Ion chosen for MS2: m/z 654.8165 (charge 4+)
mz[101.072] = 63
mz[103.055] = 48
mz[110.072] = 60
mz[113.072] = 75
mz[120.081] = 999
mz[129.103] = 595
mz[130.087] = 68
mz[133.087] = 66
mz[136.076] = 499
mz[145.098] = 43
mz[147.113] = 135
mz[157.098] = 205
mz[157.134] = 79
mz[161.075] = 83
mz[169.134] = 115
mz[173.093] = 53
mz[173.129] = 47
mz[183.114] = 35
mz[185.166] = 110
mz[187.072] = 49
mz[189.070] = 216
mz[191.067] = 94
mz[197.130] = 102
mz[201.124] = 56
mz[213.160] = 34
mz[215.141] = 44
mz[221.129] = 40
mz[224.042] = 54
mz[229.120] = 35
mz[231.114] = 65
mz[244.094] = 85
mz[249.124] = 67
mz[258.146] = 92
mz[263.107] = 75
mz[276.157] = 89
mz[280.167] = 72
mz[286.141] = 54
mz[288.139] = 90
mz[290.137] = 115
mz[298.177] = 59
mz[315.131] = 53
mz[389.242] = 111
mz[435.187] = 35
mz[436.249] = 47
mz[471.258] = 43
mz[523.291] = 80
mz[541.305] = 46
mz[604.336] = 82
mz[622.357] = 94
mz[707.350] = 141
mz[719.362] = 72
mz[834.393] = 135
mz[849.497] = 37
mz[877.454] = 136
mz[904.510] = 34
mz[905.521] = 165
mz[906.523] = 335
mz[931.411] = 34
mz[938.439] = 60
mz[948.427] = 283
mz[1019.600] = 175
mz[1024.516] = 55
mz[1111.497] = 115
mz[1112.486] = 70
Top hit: GVPVTVGSVFTADQFYNDDSQIEK [fairly confident, 90%]
Matched intensity: 63%
Bonds covered: 9 of 23
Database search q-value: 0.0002
From protein: Purine nucleoside phosphorylase DeoD-type (deoD, O34925)
Residues: 145-168
Species: Bacillus subtilis
Measured neutral mass: 2615.237 Da
Annotation: 101.072: imm(Q); 120.081: imm(F); 129.103: a2; 130.087: y1-NH3; 136.076: imm(Y); 145.098: int(TA-CO); 147.113: y1; 157.098: b2; 169.134: int(VP-CO); 173.093: int(TA); 173.129: int(VT-CO); 183.114: int(VT-H2O); 187.072: int(AD); 197.130: int(VP); 201.124: int(VT); 221.129: int(FT-CO); 231.114: int(FT-H2O); 244.094: int(DQ); 249.124: int(FT); 258.146: y2-H2O; 276.157: y2; 280.167: int(PVT-H2O); 298.177: int(PVT); 315.131: int(ADQ); 389.242: y3; 435.187: int(FTAD); 436.249: b5-H2O; 541.305: int(PVTVGS); 604.336: y5; 719.362: y6; 834.393: y7; 931.411: y8-NH3; 948.427: y8; 1111.497: y9

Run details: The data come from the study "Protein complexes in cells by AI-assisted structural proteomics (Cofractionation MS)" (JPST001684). In terms of species, the sample is from Bacillus subtilis subsp. subtilis str. 168. Recorded for this sample: strain: 168. The protease here was trypsin. The instrument was Q Exactive.